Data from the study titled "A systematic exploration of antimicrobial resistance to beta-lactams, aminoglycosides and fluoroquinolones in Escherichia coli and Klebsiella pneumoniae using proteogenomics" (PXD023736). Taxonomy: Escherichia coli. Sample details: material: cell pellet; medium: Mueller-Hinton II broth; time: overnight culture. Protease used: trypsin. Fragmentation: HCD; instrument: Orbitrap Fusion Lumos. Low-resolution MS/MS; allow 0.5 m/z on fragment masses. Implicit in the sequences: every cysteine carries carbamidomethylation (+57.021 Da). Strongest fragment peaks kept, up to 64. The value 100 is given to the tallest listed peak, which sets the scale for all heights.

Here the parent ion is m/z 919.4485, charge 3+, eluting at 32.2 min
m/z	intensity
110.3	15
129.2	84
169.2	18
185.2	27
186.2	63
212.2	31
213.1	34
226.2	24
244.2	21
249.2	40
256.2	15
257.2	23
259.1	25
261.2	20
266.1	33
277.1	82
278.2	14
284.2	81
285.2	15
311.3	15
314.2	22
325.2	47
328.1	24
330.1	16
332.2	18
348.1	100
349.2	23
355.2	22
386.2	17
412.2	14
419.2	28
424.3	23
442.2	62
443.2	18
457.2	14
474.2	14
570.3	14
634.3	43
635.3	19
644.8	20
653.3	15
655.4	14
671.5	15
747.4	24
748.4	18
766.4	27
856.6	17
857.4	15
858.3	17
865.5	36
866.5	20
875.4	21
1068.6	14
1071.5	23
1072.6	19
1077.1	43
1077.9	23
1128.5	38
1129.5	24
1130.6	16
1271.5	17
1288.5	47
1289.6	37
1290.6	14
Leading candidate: M[Oxidation]EAAGKPTDKPNLVCGPVQICW[Trp->Kynurenin]HK - high, 90%
Mods: oxidation on M1 and oxidation to kynurenine on W22
Theoretical neutral mass: 2755.3244 Da
Precursor mass error: -0.3 ppm
Explained intensity: 50%
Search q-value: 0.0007
Observed mass: 2755.324 Da
Order not fixed by the main ion series: M1-E2, G5-K6, P7-K10, P11-V14, P17-V18, H23-K24
Ion assignments: b3 348.1 | y1-H2O 129.2 | b2 277.1 | y2 284.2 | y10 1288.5 | y4 634.3 | y18^2+ 1077.1 | a2 249.2 | y9 1128.5 | y10 isotope 1289.6 | y2-H2O 266.1 | b4 419.2 | b2-H2O 259.1 | y9 isotope 1129.5 | y5 747.4 | y8 1071.5 | y6 875.4 | y10^2+ 644.8 | y4 isotope 635.3 | y8 isotope 1072.6 | y14^2+ 856.6 | b3-H2O 330.1 | y3-NH3 or b13^3+ 457.2 | y3 474.2